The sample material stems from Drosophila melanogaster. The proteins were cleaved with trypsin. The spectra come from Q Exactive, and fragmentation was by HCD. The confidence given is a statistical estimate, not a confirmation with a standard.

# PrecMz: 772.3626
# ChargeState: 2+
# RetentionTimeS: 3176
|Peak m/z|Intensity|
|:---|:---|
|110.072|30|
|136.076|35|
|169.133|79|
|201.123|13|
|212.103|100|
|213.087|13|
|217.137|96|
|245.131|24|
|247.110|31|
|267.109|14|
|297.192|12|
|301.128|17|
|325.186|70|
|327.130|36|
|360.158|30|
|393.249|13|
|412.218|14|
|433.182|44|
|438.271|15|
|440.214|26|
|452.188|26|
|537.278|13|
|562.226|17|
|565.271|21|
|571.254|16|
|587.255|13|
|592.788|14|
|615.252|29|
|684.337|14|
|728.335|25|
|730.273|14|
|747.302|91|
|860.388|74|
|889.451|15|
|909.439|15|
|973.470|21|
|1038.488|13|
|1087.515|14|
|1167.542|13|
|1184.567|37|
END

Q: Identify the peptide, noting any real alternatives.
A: IMDPNIIGQEHYN, firm

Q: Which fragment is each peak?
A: {"110.072": "immonium H", "136.076": "immonium Y", "212.103": "internal-PN", "213.087": "internal-DP", "217.137": "a2", "245.131": "b2", "267.109": "internal-EH", "301.128": "internal-HY", "325.186": "internal-PNI", "327.130": "internal-DPN", "360.158": "b3", "433.182": "y3", "438.271": "internal-PNII", "440.214": "internal-DPNI", "452.188": "internal-GQEH", "562.226": "y4", "571.254": "b5", "592.788": "y10²⁺", "684.337": "b6", "730.273": "y6-NH3", "747.302": "y6", "860.388": "y7", "973.470": "y8", "1087.515": "y9", "1167.542": "y10-NH3", "1184.567": "y10"}

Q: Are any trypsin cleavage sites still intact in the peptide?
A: There are none.

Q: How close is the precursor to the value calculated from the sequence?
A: Calculation gives m/z 772.3641, hence an error of -2.0 ppm.

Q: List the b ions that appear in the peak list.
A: b2, b3, b5 and b6.